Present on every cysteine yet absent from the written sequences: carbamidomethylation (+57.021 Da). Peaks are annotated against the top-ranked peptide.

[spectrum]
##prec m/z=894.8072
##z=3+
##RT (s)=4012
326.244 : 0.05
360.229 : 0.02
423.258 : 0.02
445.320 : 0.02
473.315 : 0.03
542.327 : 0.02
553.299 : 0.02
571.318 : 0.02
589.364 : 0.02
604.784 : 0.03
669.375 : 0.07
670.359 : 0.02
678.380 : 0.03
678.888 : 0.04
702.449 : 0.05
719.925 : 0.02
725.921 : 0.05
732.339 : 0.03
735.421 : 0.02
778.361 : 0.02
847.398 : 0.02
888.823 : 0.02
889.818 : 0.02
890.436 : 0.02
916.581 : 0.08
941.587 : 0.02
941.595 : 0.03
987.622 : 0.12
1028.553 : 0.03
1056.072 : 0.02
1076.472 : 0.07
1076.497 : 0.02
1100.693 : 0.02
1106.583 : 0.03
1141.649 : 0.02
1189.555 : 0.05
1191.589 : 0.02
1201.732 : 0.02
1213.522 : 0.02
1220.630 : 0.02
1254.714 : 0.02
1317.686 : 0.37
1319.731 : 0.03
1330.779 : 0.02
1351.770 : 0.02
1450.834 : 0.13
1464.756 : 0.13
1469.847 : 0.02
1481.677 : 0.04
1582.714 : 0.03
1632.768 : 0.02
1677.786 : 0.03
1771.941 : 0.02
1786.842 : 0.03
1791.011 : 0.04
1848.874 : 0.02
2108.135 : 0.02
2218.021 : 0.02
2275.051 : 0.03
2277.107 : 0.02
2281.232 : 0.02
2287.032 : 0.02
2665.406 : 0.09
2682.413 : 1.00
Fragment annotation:
589.364 → y5
702.449 → y6
732.339 → b13-18^2
916.581 → y8
987.622 → y9
1076.472 → b10
1100.693 → y10
1189.555 → b11
1201.732 → y11
1330.779 → y12
1481.677 → b13
1582.714 → b14
1677.786 → b15-18
2108.135 → y19
2682.413 → precursor
Best match: TEESKSVEADLYETLATLLLNSKK
Probability correct: 90%
Next best: nothing close
Formula: C117H196N28O43
Theoretical neutral mass: 2681.4011 Da
Precursor mass error: -0.5 ppm
Intensity explained: 46%
Cleavages seen: 10 of 23
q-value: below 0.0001
Precursor neutral mass: 2681.400 Da
Residues whose order the peaks leave open: T1-K5, S6-D10, T17-L18, L20-K24
Further peaks fit a co-eluting peptide: IVLFPNPVENMLYIK (2+, m/z 895.50): b3 326.244, y3 423.258, y9 1106.583, y10 1220.630, y11 1317.686, y12 1464.756

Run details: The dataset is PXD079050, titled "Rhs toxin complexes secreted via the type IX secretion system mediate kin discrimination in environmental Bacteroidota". The specimen is from Chryseobacterium nematophagum. Sample conditions: material: culture supernatant (secreted proteins); genotype: wild type; time: overnight culture; extract: TCA precipitation. The protease used was trypsin. Instrument of acquisition: timsTOF HT.